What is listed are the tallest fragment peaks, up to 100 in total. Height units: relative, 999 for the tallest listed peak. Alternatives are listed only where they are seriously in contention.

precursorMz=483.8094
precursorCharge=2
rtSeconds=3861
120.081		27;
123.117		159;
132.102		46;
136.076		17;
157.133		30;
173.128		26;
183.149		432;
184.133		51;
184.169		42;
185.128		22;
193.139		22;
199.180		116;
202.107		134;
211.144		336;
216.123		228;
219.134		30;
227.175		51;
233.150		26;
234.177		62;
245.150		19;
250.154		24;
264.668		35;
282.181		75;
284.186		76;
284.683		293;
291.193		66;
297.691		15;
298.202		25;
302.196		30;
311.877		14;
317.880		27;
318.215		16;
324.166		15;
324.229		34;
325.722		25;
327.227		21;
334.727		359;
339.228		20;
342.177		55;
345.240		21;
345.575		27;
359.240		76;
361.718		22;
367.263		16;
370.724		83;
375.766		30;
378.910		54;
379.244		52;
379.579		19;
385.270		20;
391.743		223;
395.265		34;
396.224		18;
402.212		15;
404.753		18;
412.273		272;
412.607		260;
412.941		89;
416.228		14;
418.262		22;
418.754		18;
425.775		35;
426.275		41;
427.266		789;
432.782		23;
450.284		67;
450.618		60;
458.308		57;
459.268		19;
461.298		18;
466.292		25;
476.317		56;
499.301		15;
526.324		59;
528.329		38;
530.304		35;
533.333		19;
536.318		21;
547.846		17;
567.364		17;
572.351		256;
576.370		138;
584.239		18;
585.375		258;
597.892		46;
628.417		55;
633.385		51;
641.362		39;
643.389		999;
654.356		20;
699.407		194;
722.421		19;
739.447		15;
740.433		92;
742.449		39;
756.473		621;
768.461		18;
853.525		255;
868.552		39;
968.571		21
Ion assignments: 132.102: y1 +I, 359.240: y3 +AR, 458.308: y4 +V, 572.351: y5 +N, 643.389: y6 +A, 756.473: y7 +I, 853.525: y8 +P, 427.266: y8(2+), 211.144: b2 +LP, 324.229: b3 +I, 395.265: b4 +A, 418.262: b8(2+), 739.447: y7-NH3, 418.754: y8-NH3(2+), 183.149: a2, 157.133: internal IA-CO, 185.128: internal IA, 282.181: internal PIA, 396.224: internal PIAN
Peptide: LPIANVARI
Reliability: near certain
Formula: C44H79N13O11 | Monoisotopic mass: 965.6022 Da | Bonds covered: 7 of 8 | Protein match: Nuclear transcription factor Y subunit beta (NFYB, P25208) | Residues: 59-67 | Protein's organism: Homo sapiens | Precursor neutral mass: 965.604 Da | Order taken from the database: A7-R8

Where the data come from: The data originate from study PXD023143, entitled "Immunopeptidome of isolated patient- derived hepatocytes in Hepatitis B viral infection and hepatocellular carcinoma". Biological source: Homo sapiens. Experimental condition: extract: HLA-I bound peptides (immunoprecipitation). Prep note: protease digestion skipped. Fragment spectra were generated by HCD and measured on Orbitrap Fusion Lumos.